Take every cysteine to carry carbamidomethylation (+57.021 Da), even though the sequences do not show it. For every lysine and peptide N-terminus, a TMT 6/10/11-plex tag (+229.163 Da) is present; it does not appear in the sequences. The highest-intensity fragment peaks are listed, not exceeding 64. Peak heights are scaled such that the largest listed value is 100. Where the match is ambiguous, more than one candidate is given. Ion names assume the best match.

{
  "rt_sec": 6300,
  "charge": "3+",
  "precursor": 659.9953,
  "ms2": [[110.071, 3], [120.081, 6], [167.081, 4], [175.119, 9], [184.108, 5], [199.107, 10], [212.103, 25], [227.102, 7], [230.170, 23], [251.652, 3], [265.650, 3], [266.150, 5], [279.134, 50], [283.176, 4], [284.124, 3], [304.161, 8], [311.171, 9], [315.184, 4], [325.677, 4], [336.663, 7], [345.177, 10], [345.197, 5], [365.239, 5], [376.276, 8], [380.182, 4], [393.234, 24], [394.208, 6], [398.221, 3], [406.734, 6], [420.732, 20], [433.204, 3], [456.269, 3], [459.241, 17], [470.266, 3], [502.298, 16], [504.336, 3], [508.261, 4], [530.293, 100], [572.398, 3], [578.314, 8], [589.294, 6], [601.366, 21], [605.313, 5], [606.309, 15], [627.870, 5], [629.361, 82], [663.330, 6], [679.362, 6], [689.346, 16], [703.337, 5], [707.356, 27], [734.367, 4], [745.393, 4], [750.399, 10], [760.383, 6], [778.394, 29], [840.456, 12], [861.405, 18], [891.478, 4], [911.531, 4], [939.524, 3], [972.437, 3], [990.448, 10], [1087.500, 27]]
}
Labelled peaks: y1 (175.119), y2 (304.161), y3 (433.204), y5 (589.294), y6 (703.337), y8 (861.405), y9 (990.448), y10 (1087.500), b1 (345.197), b2 (459.241), b3 (606.309), b4 (707.356), b5 (778.394), b6 (891.478), y9-H2O (972.437), b4-H2O (689.346), a3 (578.314), a4 (679.362), a5 (750.399), internal-PEG (284.124), immonium F (120.081), tag ion (230.170)
Top hit: DNFTAIPEGTNGVEER (confidence 0.99)
Modifications: only the fixed ones
Calculated monoisotopic mass: 1976.9642 Da
Mass error: -0.1 ppm
Share of listed intensity explained: 33%
Bonds covered: 13 of 15
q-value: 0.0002

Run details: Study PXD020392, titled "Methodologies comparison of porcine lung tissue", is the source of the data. The origin of the sample is Sus scrofa domesticus. Lung proteins extracted by boiling in SDS/NP-40 lysis buffer, BCA and in-gel quantitation, TMT 11-plex labelling, peptide fractionation, Orbitrap LC-MS with MS2, SPS-MS3 or RTS-MS3 acquisition. The sample: material: lung tissue; tmt mix: control and hydrogen sulfide inhalation lung samples; fraction: fraction 4. Proteolysis: trypsin. Instrument: Orbitrap Fusion Lumos (fragmentation by HCD).